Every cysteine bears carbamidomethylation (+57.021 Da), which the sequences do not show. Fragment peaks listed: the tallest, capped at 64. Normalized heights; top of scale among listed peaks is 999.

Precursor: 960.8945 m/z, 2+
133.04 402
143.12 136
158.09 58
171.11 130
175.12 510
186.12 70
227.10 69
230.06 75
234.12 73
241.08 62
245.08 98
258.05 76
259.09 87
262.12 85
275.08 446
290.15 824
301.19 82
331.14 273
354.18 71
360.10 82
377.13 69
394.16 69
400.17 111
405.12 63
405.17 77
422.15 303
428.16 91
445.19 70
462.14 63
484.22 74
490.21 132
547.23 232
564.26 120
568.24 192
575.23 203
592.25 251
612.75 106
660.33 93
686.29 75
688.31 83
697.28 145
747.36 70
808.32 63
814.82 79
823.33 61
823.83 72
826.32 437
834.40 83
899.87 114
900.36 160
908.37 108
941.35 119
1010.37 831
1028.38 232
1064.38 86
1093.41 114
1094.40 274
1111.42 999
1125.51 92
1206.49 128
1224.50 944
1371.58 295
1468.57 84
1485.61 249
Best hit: no reliable match
Measured neutral mass: 1919.774 Da

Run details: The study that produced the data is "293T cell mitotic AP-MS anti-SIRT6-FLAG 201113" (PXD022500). The sample under study is from Homo sapiens. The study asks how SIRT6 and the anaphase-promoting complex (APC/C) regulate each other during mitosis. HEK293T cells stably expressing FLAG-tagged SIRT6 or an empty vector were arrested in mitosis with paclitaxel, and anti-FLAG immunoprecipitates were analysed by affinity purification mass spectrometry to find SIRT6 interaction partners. Protease used: trypsin. The instrument in this experiment was Q Exactive HF; ions were fragmented by HCD.